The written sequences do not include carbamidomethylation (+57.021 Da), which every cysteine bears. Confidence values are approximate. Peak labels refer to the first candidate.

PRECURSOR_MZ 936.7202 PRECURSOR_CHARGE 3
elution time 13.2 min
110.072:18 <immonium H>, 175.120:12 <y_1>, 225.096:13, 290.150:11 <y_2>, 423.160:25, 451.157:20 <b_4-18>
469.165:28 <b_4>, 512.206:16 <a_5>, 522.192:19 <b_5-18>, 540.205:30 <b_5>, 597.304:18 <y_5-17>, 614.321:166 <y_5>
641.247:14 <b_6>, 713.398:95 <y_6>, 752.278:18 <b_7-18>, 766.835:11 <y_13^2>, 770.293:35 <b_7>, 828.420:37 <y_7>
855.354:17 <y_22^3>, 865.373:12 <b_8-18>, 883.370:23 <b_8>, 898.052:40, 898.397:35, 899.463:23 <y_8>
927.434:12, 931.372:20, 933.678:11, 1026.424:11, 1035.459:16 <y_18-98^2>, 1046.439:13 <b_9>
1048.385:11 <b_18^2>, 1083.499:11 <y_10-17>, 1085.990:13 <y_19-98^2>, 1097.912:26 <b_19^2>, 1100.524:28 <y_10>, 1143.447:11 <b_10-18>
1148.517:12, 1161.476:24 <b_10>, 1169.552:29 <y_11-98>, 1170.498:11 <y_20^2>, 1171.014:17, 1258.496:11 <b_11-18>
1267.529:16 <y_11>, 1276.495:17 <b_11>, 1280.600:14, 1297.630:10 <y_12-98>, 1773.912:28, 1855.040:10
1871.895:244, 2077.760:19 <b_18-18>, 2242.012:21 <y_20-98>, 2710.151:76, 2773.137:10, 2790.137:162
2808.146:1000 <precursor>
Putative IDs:
#1 EDSHATEIYDDHQS(+79.97)NSADVPNLDR | 85%
#2 EDSHATEIYDDHQSNS(+79.97)ADVPNLDR | 10%
Mods: phosphorylation on S14
Formula: C111H167N34O50P
Precursor error: +2.8 ppm
Intensity explained: 72%
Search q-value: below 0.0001
Measured neutral mass: 2807.139 Da

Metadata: The study asks how after-ripening, which reduces grain dormancy, changes phosphosignaling in barley embryos during water imbibition. Freshly harvested and after-ripened half-grains were imbibed for 0, 1, 3 and 10 h, and the phosphoproteomes of the dissected embryos were compared. Sample details: organism: Hordeum vulgare; strain: Golden Promise; material: embryo; extract: phosphopeptide enrichment (HAMMOC, titania). Enzyme: trypsin. Instrument: TripleTOF 5600.